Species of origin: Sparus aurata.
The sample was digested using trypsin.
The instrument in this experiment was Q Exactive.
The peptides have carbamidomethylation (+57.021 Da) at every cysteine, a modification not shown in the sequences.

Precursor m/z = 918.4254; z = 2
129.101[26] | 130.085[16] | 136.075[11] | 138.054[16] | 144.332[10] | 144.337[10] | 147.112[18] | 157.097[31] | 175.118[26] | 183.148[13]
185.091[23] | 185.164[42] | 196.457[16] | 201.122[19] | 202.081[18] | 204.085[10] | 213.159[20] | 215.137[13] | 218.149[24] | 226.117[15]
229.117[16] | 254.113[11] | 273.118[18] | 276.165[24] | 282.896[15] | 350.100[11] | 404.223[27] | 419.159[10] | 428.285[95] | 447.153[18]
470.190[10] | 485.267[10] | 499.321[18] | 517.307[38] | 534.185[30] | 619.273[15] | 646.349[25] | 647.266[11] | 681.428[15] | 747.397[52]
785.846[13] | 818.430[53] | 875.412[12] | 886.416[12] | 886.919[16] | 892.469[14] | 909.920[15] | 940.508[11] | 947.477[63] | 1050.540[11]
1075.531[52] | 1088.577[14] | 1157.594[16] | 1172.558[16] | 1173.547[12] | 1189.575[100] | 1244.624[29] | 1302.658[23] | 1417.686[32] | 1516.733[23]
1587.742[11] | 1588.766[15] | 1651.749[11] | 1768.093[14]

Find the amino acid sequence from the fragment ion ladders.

The 2+ precursor at m/z 918.4254 corresponds to a neutral mass of 1834.836 Da.

The y series goes from the C-terminus, and its starting value is water plus a proton (19.018):
y1 175.118: +156.100 = R
y2 276.165: +101.047 = T
y3 404.223: +128.058 = Q
y4 517.307: +113.084 = L/I
y5 646.349: +129.042 = E
y6 747.397: +101.048 = T
y7 818.430: +71.033 = A
y8 947.477: +129.047 = E
y9 1075.531: +128.054 = Q
y10 1189.575: +114.044 = N
y11 1302.658: +113.083 = L/I
y12 1417.686: +115.028 = D
y14 1651.749: +234.063 = tentatively M(+15.99) + S, order unknown
Mass difference, last y ion to MH+: 184.09 = tentatively P + S, order unknown

b series, read from the N-terminus, beginning at a proton (1.007):
b2 185.091: +184.084 = tentatively P + S, order unknown
b4 419.159: +234.068 = tentatively M(+15.99) + S, order unknown
b5 534.185: +115.026 = D
b6 647.266: +113.081 = L/I

Result: [gap 184.084][gap 234.068]DLNQEATELQTR, incomplete where a mass is shown. Any L could be I.

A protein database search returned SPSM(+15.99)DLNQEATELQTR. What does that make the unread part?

SP weighs 184.085, for the gap of 184.084.
SM(+15.99) weighs 234.067, for the gap of 234.068.
The peptide's calculated mass is 1834.837 Da.

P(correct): 99%
Fragment annotation: 157.097 a2; 175.118 y1; 185.091 b2; 201.122 internal-DL-CO; 229.117 internal-DL; 254.113 b3-H2O; 276.165 y2; 350.100 internal-SM(+15.99)D; 404.223 y3; 419.159 b4; 447.153 internal-PSM(+15.99)D; 517.307 y4; 534.185 b5; 619.273 a6; 646.349 y5; 647.266 b6; 747.397 y6; 818.430 y7; 886.416 prec-CH4SO²⁺; 886.919 prec-CH4SO²⁺ isotope; 947.477 y8; 1075.531 y9; 1172.558 y10-NH3; 1189.575 y10; 1302.658 y11; 1417.686 y12; 1651.749 y14